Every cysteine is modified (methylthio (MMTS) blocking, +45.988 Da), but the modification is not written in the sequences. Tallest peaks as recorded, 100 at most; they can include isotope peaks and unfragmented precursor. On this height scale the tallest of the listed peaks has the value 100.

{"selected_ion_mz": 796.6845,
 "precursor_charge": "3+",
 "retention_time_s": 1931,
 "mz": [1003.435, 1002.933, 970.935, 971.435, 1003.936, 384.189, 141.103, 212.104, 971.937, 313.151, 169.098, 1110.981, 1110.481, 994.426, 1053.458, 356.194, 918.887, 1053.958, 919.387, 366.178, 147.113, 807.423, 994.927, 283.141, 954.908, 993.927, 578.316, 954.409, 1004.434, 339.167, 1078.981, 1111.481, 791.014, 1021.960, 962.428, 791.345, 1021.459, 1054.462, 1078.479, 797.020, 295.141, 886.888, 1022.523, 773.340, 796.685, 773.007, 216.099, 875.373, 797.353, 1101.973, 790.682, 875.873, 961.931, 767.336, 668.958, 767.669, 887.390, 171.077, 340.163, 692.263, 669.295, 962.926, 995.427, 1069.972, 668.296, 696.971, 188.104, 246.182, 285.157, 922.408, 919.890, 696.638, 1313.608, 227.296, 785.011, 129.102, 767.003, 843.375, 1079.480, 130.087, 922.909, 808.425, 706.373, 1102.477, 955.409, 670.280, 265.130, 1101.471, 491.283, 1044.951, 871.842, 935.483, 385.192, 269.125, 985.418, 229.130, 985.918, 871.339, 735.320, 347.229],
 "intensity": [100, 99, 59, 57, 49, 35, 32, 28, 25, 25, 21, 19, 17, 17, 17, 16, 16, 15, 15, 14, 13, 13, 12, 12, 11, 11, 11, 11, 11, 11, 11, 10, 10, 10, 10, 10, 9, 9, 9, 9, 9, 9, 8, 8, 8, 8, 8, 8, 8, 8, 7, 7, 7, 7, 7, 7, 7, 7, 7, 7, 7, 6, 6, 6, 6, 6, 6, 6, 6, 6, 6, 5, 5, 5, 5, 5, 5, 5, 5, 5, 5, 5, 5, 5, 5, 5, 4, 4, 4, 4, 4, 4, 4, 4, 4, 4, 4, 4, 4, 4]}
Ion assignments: y1 = 147.113 | y2 = 246.182 | y3 = 347.229 | y5 = 491.283 | y6 = 578.316 | y7 = 706.373 | y8 = 807.423 | y9 = 935.483 | y10 = 1022.523 | y13 = 1313.608 | y18^2 = 875.373 | y19^2 = 918.887 | y20^2 = 954.409 | y21^2 = 1002.933 | y22^2 = 1053.458 | y23^2 = 1110.481 | y24^3 = 773.007 | b2 = 169.098 | b3 = 283.141 | b4 = 384.189 | y1-18 = 129.102 | y1-17 = 130.087 | y18-64^2 = 843.375 | y19-64^2 = 886.888 | y20-64^2 = 922.408 | y21-64^2 = 970.935 | y21-18^2 = 993.927 | y21-17^2 = 994.426 | y22-64^2 = 1021.459 | y22-17^2 = 1044.951 | y23-64^2 = 1078.479 | y23-18^2 = 1101.471 | y23-17^2 = 1101.973 | b3-18 = 265.130 | b4-18 = 366.178 | a2 = 141.103 | a4 = 356.194 | precursor-18^3 = 790.682 | precursor^3 = 796.685 | NT-28 internal = 188.104 | PN internal = 212.104 | NT internal = 216.099 | PNT-18 internal = 295.141 | PNT internal = 313.151 | b4 iso1 = 385.192 | y24^3 iso1 = 773.340 | precursor-18^3 iso1 = 791.014 | precursor-18^3 iso2 = 791.345 | precursor^3 iso1 = 797.020 | precursor^3 iso2 = 797.353 | y8 iso1 = 808.425 | y18^2 iso1 = 875.873 | y19-64^2 iso1 = 887.390 | y19^2 iso1 = 919.387 | y19^2 iso2 = 919.890 | y20-64^2 iso1 = 922.909 | y20^2 iso1 = 954.908 | y20^2 iso2 = 955.409 | y21-64^2 iso1 = 971.435 | y21-64^2 iso2 = 971.937 | y21-17^2 iso1 = 994.927 | y21-17^2 iso2 = 995.427 | y21^2 iso1 = 1003.435 | y21^2 iso2 = 1003.936 | y21^2 iso3 = 1004.434 | y22-64^2 iso1 = 1021.960 | y22^2 iso1 = 1053.958 | y22^2 iso2 = 1054.462 | y23-64^2 iso1 = 1078.981 | y23-64^2 iso2 = 1079.480 | y23-17^2 iso1 = 1102.477 | y23^2 iso1 = 1110.981 | y23^2 iso2 = 1111.481
Best candidate: APNTPASGANGDGSM(ox)SQTQSGSTVK, carrying a sodium ion in place of a proton (+21.982 Da) at an undetermined site (prob. 0.90)
Protein match: Protease 1 (P15636)
Neutral mass: 2387.032 Da

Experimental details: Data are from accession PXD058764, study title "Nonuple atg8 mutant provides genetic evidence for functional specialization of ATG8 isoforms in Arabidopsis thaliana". Species sampled: Arabidopsis thaliana. The sample: strain: Col-0; material: seedlings, 7-day-old; extract: streptavidin pull-down of biotinylated proteins, on-bead trypsin digest. Protease: trypsin. The measurements used Orbitrap Exploris 480 as the mass spectrometer and HCD for fragmentation.